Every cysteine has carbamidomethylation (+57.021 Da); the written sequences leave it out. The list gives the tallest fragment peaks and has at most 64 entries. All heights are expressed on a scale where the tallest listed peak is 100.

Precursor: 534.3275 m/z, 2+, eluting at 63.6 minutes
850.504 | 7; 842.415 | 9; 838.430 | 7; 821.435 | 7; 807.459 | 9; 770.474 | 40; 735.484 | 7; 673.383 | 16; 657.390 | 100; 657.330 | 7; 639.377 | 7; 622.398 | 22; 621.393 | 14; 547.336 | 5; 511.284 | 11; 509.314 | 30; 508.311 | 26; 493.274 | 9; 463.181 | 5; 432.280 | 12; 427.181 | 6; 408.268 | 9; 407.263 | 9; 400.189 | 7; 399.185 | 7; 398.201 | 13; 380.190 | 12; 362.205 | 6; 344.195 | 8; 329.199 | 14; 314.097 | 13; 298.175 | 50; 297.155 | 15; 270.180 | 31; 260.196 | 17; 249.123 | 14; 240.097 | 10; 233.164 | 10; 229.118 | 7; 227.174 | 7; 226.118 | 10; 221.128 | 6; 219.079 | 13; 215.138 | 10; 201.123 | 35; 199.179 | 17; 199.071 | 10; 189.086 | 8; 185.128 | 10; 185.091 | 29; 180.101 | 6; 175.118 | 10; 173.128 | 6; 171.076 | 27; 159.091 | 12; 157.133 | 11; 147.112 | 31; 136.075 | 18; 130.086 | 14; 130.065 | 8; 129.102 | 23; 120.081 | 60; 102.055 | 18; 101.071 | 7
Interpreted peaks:
101.071  Q immonium
129.102  y1-H2O
130.086  y1-NH3
147.112  y1
185.091  b2
260.196  y2
270.180  a3
297.155  internal PQA
298.175  b3
329.199  y6++
398.201  internal PQAT
432.280  y4
508.311  b5
511.284  internal PQATI
639.377  y6-H2O
657.390  y6
770.474  y7
Hits: {"[+42.0106]-AAILPQATIK": "99%"}
Mods: acetylation on the N-terminus
Formula: C49H86N12O14
Theoretical neutral mass: 1066.6386 Da
Precursor mass error: +1.7 ppm
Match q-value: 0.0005
Measured neutral mass: 1066.640 Da
Order taken from the database: A1-A2, A7-T8

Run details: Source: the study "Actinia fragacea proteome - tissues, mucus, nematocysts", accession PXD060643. The origin of the sample is Actinia fragacea. The sample: material: nematocysts; extract: SDT buffer protein extract, trypsin digest. The protease used was trypsin. The measurements were made on Q Exactive HF.